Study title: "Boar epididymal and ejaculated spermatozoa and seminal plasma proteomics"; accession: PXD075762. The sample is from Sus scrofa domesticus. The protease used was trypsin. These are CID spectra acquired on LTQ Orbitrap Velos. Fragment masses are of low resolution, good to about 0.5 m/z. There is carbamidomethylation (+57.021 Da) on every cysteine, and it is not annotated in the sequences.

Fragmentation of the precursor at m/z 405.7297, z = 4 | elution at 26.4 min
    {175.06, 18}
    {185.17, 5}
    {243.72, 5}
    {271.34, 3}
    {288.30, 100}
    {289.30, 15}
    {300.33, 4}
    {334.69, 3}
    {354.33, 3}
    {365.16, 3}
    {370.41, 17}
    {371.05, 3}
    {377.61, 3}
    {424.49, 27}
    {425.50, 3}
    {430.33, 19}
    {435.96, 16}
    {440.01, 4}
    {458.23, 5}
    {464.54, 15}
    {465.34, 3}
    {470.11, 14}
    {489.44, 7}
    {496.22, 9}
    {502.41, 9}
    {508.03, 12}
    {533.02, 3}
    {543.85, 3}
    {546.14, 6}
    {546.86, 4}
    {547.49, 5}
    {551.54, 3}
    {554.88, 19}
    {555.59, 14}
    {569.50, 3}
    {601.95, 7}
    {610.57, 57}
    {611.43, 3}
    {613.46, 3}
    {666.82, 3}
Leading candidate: VIRDEVHQNQILR, secure
Chemical formula: C69H118N24O21
Precursor error: -0.4 ppm
Intensity explained: 47%
Backbone bonds with an ion: 7 of 12
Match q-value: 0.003
Matched peaks:
y1 175.06
y2 288.30
y11^3+ 470.11
b8^2+ 489.44
y12^3+ 508.03
b10^2+ 610.57
b5 613.46
b11^2+ 666.82